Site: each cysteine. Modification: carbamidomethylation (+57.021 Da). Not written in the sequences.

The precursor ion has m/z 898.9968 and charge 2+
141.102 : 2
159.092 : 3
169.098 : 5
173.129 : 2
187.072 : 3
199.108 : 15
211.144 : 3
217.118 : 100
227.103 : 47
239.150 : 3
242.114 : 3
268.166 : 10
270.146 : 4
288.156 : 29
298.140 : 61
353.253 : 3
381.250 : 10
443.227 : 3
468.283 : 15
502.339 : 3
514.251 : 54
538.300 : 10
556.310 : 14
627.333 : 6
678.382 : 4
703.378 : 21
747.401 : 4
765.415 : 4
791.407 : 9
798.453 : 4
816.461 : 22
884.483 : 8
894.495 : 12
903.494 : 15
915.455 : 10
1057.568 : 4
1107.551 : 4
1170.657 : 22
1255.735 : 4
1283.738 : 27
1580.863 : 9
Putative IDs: {"GEQKLFISPGLLPEAPT": "99%"}
PTMs: none; Intensity explained: 88%; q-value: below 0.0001; Source protein: Protein GPR108 (Gpr108, Q91WD0); Position in protein: 134-150; Organism: Mus musculus; Measured neutral mass: 1795.979 Da
Explained peaks: y2 at 217.12 | y3 at 288.16 | y5 at 514.25 | y6 at 627.33 | y9 at 894.50 | b2 at 187.07 | b4 at 443.23 | b5 at 556.31 | b6 at 703.38 | b7 at 816.46 | b8 at 903.49 | b10 at 1057.57 | b11 at 1170.66 | b12 at 1283.74 | b15 at 1580.86 | y2-H2O at 199.11 | y3-H2O at 270.15 | b5-H2O at 538.30 | b7-H2O at 798.45 | a12 at 1255.74 | int AP-CO at 141.10 | int AP at 169.10 | int LP at 211.14 | int PE at 227.10 | int SPG at 242.11 | int PGL at 268.17 | int PEA at 298.14 | int PGLL at 381.25 | int KLFI at 502.34

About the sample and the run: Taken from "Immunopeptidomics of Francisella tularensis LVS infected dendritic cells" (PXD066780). The peptides were analyzed without enzymatic digestion. Instrument of acquisition: Q Exactive.